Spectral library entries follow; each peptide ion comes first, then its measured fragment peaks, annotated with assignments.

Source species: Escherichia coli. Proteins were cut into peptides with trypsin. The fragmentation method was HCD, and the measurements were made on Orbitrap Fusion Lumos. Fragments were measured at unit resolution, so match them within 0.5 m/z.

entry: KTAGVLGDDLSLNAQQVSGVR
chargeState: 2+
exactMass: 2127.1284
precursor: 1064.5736
peak_list:
  - mass: 112.1
    intensity: 28
  - mass: 120.1
    intensity: 22
  - mass: 129.1
    intensity: 46
  - mass: 136.0
    intensity: 64
  - mass: 147.2
    intensity: 23
  - mass: 152.0
    intensity: 100
  - mass: 155.2
    intensity: 21
  - mass: 175.1
    intensity: 52
    ann: "y1"
  - mass: 185.2
    intensity: 21
  - mass: 186.1
    intensity: 20
  - mass: 201.1
    intensity: 22
  - mass: 228.2
    intensity: 24
  - mass: 230.2
    intensity: 42
    ann: "b2"
  - mass: 244.2
    intensity: 25
  - mass: 301.3
    intensity: 23
    ann: "b3"
  - mass: 312.1
    intensity: 57
  - mass: 313.1
    intensity: 22
  - mass: 330.1
    intensity: 37
  - mass: 331.2
    intensity: 20
  - mass: 371.3
    intensity: 20
  - mass: 374.3
    intensity: 21
  - mass: 383.3
    intensity: 21
  - mass: 418.2
    intensity: 20
    ann: "y4"
  - mass: 426.2
    intensity: 22
  - mass: 429.3
    intensity: 24
    ann: "a5"
  - mass: 443.3
    intensity: 22
  - mass: 444.2
    intensity: 27
  - mass: 457.3
    intensity: 33
    ann: "b5"
  - mass: 466.2
    intensity: 25
  - mass: 468.3
    intensity: 24
  - mass: 503.3
    intensity: 21
  - mass: 515.3
    intensity: 20
  - mass: 719.3
    intensity: 23
  - mass: 788.6
    intensity: 22
  - mass: 806.4
    intensity: 28
    ann: "b16^2+"
  - mass: 1000.7
    intensity: 37
    ann: "y20^2+"
  - mass: 1020.7
    intensity: 20
  - mass: 1158.6
    intensity: 29
    ann: "y11"
  - mass: 1271.8
    intensity: 25
    ann: "y12"
  - mass: 1558.9
    intensity: 23
    ann: "y15"
Estimated confidence: 99%

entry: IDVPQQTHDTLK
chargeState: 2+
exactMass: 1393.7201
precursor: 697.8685
peak_list:
  - mass: 129.1
    intensity: 25
    ann: "y1-H2O"
  - mass: 130.2
    intensity: 16
  - mass: 136.1
    intensity: 19
  - mass: 147.2
    intensity: 20
    ann: "y1"
  - mass: 175.1
    intensity: 54
  - mass: 198.1
    intensity: 16
  - mass: 201.1
    intensity: 36
    ann: "a2"
  - mass: 226.1
    intensity: 77
  - mass: 229.1
    intensity: 50
    ann: "b2"
  - mass: 288.3
    intensity: 17
  - mass: 338.3
    intensity: 26
  - mass: 339.2
    intensity: 15
  - mass: 354.1
    intensity: 17
  - mass: 361.2
    intensity: 15
    ann: "y3"
  - mass: 476.4
    intensity: 20
    ann: "y4"
  - mass: 477.5
    intensity: 15
  - mass: 496.3
    intensity: 44
  - mass: 497.2
    intensity: 13
  - mass: 513.3
    intensity: 14
  - mass: 517.1
    intensity: 29
  - mass: 534.3
    intensity: 67
    ann: "y9^2+"
  - mass: 535.0
    intensity: 30
  - mass: 583.6
    intensity: 12
  - mass: 613.2
    intensity: 22
  - mass: 632.2
    intensity: 13
  - mass: 633.4
    intensity: 68
  - mass: 634.4
    intensity: 100
  - mass: 669.3
    intensity: 13
  - mass: 675.4
    intensity: 13
  - mass: 679.4
    intensity: 14
  - mass: 680.4
    intensity: 35
  - mass: 681.3
    intensity: 14
  - mass: 707.3
    intensity: 16
  - mass: 714.5
    intensity: 19
    ann: "y6"
  - mass: 746.4
    intensity: 22
  - mass: 808.4
    intensity: 13
  - mass: 842.4
    intensity: 17
    ann: "y7"
  - mass: 921.5
    intensity: 16
  - mass: 1067.6
    intensity: 60
    ann: "y9"
  - mass: 1068.6
    intensity: 22
    ann: "y9 isotope"
Estimated confidence: 99%

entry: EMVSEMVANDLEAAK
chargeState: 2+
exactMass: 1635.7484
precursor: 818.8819
peak_list:
  - mass: 120.1
    intensity: 40
  - mass: 129.2
    intensity: 46
    ann: "y1-H2O"
  - mass: 130.2
    intensity: 27
  - mass: 136.1
    intensity: 65
  - mass: 147.2
    intensity: 27
    ann: "y1"
  - mass: 152.1
    intensity: 59
  - mass: 159.1
    intensity: 31
  - mass: 175.2
    intensity: 52
  - mass: 185.2
    intensity: 100
  - mass: 187.2
    intensity: 30
  - mass: 199.2
    intensity: 33
  - mass: 213.2
    intensity: 55
  - mass: 217.2
    intensity: 35
  - mass: 230.2
    intensity: 43
  - mass: 233.2
    intensity: 85
    ann: "a2"
  - mass: 243.2
    intensity: 32
    ann: "b2-H2O"
  - mass: 261.2
    intensity: 92
    ann: "b2"
  - mass: 270.2
    intensity: 45
  - mass: 289.2
    intensity: 35
    ann: "y3"
  - mass: 298.3
    intensity: 29
  - mass: 314.2
    intensity: 33
  - mass: 342.2
    intensity: 34
    ann: "b3-H2O"
  - mass: 348.2
    intensity: 27
  - mass: 360.2
    intensity: 29
    ann: "b3"
  - mass: 369.2
    intensity: 33
  - mass: 418.3
    intensity: 33
    ann: "y4"
  - mass: 429.2
    intensity: 33
    ann: "b4-H2O"
  - mass: 447.2
    intensity: 29
    ann: "b4"
  - mass: 531.3
    intensity: 40
    ann: "y5 or y10^2+"
  - mass: 705.4
    intensity: 29
  - mass: 800.6
    intensity: 29
  - mass: 801.4
    intensity: 31
  - mass: 831.5
    intensity: 78
    ann: "y8"
  - mass: 884.6
    intensity: 36
  - mass: 930.6
    intensity: 39
    ann: "y9"
  - mass: 960.1
    intensity: 30
  - mass: 1008.8
    intensity: 50
  - mass: 1057.3
    intensity: 43
  - mass: 1061.6
    intensity: 29
    ann: "y10"
  - mass: 1137.6
    intensity: 29
Estimated confidence: 99%

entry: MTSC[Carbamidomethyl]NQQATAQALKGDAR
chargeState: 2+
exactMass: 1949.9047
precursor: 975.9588
peak_list:
  - mass: 133.1
    intensity: 10
  - mass: 175.1
    intensity: 16
    ann: "y1"
  - mass: 226.2
    intensity: 19
  - mass: 233.1
    intensity: 9
    ann: "b2"
  - mass: 246.1
    intensity: 100
    ann: "y2"
  - mass: 247.2
    intensity: 13
  - mass: 248.1
    intensity: 12
  - mass: 297.2
    intensity: 12
  - mass: 302.2
    intensity: 9
    ann: "b3-H2O"
  - mass: 403.3
    intensity: 10
  - mass: 412.3
    intensity: 17
  - mass: 413.2
    intensity: 11
  - mass: 418.3
    intensity: 28
    ann: "y4"
  - mass: 466.3
    intensity: 10
  - mass: 483.2
    intensity: 14
  - mass: 485.2
    intensity: 11
  - mass: 486.3
    intensity: 9
  - mass: 536.3
    intensity: 9
  - mass: 546.4
    intensity: 25
    ann: "y5"
  - mass: 616.3
    intensity: 10
  - mass: 659.4
    intensity: 17
    ann: "y6"
  - mass: 727.4
    intensity: 8
    ann: "y14-H2O^2+"
  - mass: 730.4
    intensity: 22
    ann: "y7"
  - mass: 731.4
    intensity: 10
    ann: "y7 isotope"
  - mass: 760.4
    intensity: 14
  - mass: 761.4
    intensity: 38
  - mass: 762.4
    intensity: 90
  - mass: 858.5
    intensity: 24
    ann: "y8"
  - mass: 859.6
    intensity: 9
    ann: "y8 isotope"
  - mass: 912.5
    intensity: 17
    ann: "y9-NH3"
  - mass: 929.6
    intensity: 28
    ann: "y9"
  - mass: 930.6
    intensity: 15
    ann: "y9 isotope"
  - mass: 1030.6
    intensity: 34
    ann: "y10"
  - mass: 1031.7
    intensity: 21
    ann: "y10 isotope"
  - mass: 1101.7
    intensity: 45
    ann: "y11"
  - mass: 1102.7
    intensity: 26
    ann: "y11 isotope"
  - mass: 1212.7
    intensity: 10
    ann: "y12-NH3"
  - mass: 1229.7
    intensity: 23
    ann: "y12"
  - mass: 1230.7
    intensity: 18
    ann: "y12 isotope"
  - mass: 1358.7
    intensity: 8
Estimated confidence: 99%